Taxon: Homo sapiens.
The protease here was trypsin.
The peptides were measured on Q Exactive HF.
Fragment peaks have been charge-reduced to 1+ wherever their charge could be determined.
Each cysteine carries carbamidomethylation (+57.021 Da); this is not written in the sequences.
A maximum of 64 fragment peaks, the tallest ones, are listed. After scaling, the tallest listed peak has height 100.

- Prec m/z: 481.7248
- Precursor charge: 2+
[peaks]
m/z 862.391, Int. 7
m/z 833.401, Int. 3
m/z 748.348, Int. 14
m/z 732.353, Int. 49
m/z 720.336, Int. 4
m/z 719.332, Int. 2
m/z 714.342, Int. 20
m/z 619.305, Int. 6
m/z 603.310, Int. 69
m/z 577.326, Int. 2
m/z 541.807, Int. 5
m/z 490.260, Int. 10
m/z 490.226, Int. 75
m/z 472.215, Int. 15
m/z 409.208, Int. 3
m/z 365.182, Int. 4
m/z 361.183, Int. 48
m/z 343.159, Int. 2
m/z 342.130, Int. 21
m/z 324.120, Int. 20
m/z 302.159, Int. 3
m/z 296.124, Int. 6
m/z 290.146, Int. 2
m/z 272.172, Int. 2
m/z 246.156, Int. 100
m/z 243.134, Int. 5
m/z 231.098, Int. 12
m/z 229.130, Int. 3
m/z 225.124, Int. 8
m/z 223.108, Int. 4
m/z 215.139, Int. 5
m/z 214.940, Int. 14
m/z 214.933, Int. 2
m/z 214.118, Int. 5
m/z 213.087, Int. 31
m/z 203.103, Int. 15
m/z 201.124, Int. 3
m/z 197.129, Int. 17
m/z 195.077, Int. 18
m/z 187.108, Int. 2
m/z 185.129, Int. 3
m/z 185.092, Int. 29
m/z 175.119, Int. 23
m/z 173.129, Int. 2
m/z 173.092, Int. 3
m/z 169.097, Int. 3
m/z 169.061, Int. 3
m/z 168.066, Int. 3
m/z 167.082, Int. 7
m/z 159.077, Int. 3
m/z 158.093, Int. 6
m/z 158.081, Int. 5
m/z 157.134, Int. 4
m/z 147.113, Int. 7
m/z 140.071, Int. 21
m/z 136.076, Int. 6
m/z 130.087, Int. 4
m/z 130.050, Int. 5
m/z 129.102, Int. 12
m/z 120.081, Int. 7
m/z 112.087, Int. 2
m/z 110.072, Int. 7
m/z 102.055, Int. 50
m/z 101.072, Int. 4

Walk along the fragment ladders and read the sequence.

The precursor, m/z 481.7248 with charge state 2+, has neutral mass 961.435 Da.

y ions read from the C-terminal end; the starting point is water plus a proton (19.018):
y1 175.119: +156.101 = R
y2 246.156: +71.037 = A
y3 361.183: +115.027 = D
y4 490.226: +129.043 = E
y5 603.310: +113.084 = L/I
y6 732.353: +129.043 = E
y7 833.401: +101.048 = T
Going from the last y ion to the whole peptide (MH+): 129.04 = E

The peptide comes out as ETELEDAR, calculated mass 961.435 Da. Note that the steps do not separate L from I.

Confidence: almost certain, 99%
Fragment matches: 102.06: a(1)+, 112.09: immonium R-NH3, 158.09: y(1)-NH3+, 175.12: y(1)+, 203.10: a(2)+, 213.09: b(2)-H2O+, 215.14: int EL-CO, 225.12: int EL-H2O, 229.13: y(2)-NH3+, 231.10: b(2)+, 243.13: int EL, 246.16: y(2)+, 302.16: y(5)++, 342.13: b(3)-H2O+, 361.18: y(3)+, 472.22: y(4)-H2O+, 490.23: y(4)+, 603.31: y(5)+, 714.34: y(6)-H2O+, 732.35: y(6)+, 833.40: y(7)+